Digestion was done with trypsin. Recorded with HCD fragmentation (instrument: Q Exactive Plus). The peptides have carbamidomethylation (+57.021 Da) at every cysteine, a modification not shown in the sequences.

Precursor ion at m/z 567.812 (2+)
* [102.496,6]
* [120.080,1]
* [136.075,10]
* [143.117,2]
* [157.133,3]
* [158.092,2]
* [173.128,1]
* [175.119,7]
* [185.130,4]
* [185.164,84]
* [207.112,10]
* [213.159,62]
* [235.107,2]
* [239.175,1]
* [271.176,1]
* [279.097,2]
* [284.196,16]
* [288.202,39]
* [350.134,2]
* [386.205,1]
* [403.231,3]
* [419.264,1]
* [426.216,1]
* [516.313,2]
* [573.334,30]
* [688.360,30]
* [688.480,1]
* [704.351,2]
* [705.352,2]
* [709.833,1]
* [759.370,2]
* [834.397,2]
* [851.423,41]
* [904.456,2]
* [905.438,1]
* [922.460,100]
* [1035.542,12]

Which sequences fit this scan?
VLAYDGLDLR (prob. 99%)

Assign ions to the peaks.
175.119 (y1 +R) | 288.202 (y2 +L) | 403.231 (y3 +D) | 516.313 (y4 +L) | 573.334 (y5 +G) | 688.360 (y6 +D) | 851.423 (y7 +Y) | 426.216 (y7^2+) | 922.460 (y8 +A) | 1035.542 (y9 +L) | 213.159 (b2 +VL) | 284.196 (b3 +A) | 158.092 (y1-17) | 271.176 (y2-17) | 386.205 (y3-17) | 834.397 (y7-17) | 904.456 (y8-18) | 905.438 (y8-17) | 185.164 (a2) | 207.112 (int(AY-28)) | 235.107 (int(AY)) | 279.097 (int(YD)) | 350.134 (int(AYD)) | 136.075 (immonium Y)

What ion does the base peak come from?
At m/z 922.460 the ion is y8, which denotes the last 8 residues (AYDGLDLR), charge 1+.